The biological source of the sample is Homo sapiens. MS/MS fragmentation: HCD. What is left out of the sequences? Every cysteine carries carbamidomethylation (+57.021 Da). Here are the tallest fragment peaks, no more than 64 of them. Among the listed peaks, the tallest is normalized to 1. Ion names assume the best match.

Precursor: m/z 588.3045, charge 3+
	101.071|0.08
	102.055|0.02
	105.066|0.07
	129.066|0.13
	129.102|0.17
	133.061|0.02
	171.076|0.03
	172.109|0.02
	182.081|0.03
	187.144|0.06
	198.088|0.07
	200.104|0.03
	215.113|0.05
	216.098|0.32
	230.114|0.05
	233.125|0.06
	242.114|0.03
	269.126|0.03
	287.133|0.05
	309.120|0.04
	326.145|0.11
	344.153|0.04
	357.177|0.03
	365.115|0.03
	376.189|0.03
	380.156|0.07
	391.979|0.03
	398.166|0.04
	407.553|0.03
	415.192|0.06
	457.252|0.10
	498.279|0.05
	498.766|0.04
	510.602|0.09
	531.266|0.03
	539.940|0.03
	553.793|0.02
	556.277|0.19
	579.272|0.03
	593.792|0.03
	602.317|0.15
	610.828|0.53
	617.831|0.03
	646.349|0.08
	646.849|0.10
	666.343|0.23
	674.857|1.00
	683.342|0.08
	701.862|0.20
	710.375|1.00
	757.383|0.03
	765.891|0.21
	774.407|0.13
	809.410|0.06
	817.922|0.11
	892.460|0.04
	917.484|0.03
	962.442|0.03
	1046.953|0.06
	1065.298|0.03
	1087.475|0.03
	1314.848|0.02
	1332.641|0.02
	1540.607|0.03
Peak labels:
ion	m/z
y13++	674.86
y14++	710.38
y11++	610.83
b3	216.10
y13-NH3++	666.34
y15-NH3++	765.89
y14-NH3++	701.86
y11-NH3++	602.32
b2	129.07
y15++	774.41
y16++	817.92
b4-H2O	326.15
y4	457.25
y12++ isotope	646.85
y12++	646.35
y6	683.34
a2	101.07
b3-H2O	198.09
b5	415.19
y16-NH3++	809.41
y2	230.11
y9++	498.28
int. ASQ	287.13
b4	344.15
b5-NH3	398.17
int. QA	200.10
int. ASQ-H2O	269.13
int. QA-CO	172.11
imm. E	102.06
y10-NH3++	553.79
y1	133.06
Assignment: GASQAGAPQGRVPEARPN - 99%
Modified residues: none; Elemental formula: C72H119N27O25; Calculated mass: 1761.8870 Da; Precursor error: +2.6 ppm; Bonds covered: 11 of 17; Source protein: Gelsolin (GSN, P06396); Location: 33-50; Observed mass: 1761.892 Da